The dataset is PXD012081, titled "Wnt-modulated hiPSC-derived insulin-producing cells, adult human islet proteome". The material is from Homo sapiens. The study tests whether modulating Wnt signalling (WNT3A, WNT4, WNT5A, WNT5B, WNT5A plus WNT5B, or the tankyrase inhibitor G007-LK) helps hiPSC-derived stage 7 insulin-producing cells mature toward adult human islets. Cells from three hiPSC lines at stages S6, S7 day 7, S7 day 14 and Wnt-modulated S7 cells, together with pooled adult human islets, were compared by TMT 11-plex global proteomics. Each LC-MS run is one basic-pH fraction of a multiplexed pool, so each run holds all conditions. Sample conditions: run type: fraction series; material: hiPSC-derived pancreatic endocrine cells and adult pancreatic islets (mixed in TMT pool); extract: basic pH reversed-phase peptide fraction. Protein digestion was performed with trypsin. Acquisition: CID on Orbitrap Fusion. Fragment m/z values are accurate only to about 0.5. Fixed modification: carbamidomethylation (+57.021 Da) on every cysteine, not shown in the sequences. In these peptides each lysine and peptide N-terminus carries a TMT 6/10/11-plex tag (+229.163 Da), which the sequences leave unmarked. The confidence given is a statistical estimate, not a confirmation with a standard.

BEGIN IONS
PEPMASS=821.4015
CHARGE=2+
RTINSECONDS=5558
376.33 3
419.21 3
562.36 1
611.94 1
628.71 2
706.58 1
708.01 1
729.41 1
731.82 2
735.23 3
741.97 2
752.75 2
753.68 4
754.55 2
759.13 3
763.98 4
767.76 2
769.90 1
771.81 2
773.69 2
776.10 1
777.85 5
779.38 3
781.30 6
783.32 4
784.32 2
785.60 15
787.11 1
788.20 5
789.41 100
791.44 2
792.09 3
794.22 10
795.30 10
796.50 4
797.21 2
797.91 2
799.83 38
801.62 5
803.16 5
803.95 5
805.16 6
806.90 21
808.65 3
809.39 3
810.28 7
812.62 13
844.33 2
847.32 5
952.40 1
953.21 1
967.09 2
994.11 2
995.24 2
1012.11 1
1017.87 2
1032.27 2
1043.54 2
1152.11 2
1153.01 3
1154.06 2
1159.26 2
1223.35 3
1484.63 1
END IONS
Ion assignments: [(812.62, "parent-H2O(2+)"), (795.30, "y6"), (847.32, "b6"), (1223.35, "b9"), (419.21, "y3")]
Shortlist:
1. AM[Oxidation]NLGDFNDIMR, probability 0.90
PTMs: oxidation on M2 | Formula: C66[13C]4H113N18[15N]O22S2 | Monoisotopic mass: 1640.7854 Da | Error: +1.9 ppm | Intensity explained: 9% | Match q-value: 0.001 | Precursor neutral mass: 1640.788 Da